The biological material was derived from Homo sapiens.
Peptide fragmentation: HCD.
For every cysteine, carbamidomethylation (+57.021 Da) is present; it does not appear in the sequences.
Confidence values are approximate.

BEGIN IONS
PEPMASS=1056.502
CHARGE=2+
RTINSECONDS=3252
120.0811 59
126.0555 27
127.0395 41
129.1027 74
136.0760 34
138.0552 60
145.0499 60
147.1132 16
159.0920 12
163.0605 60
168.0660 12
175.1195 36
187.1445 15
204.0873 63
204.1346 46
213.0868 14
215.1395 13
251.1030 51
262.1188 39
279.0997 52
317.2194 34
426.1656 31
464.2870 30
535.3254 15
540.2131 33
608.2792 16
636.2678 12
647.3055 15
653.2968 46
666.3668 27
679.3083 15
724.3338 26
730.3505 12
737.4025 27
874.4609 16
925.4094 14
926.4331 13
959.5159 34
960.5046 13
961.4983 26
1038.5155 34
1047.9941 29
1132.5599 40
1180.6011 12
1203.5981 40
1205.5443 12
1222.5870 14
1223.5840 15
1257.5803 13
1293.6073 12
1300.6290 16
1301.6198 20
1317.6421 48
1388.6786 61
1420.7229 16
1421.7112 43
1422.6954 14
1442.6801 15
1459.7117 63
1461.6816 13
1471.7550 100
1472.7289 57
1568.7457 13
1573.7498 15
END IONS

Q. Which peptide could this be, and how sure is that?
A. DYFNLAANAGNSHAMAFLGK
Match probability: 99%

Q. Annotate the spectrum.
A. 120.0811 [F immonium], 129.1027 [y1-H2O], 136.0760 [Y immonium], 147.1132 [y1], 204.1346 [y2], 251.1030 [a2], 262.1188 [int. FN], 279.0997 [b2], 317.2194 [y3], 426.1656 [b3], 464.2870 [y4], 535.3254 [y5], 540.2131 [b4], 636.2678 [b5-NH3], 653.2968 [b5], 666.3668 [y6], 679.3083 [b13-H2O++], 724.3338 [b6], 737.4025 [y7], 874.4609 [y8], 961.4983 [y9], 1047.9941 [precursor-NH3++], 1132.5599 [y11], 1203.5981 [y12], 1300.6290 [y13-NH3], 1317.6421 [y13], 1388.6786 [y14], 1442.6801 [y15-NH3], 1459.7117 [y15]

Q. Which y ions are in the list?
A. y1, y2, y3, y4, y5, y6, y7, y8, y9, y11, y12, y13, y14 and y15.

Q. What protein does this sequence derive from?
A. Protein sel-1 homolog 1 (SEL1L, Q9UBV2), residues 399 to 418.

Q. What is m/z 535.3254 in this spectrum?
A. The ion y5 accounts for m/z 535.3254: the last 5 residues (AFLGK), charge 1+.

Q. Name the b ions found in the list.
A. b2, b3, b4, b5 and b6.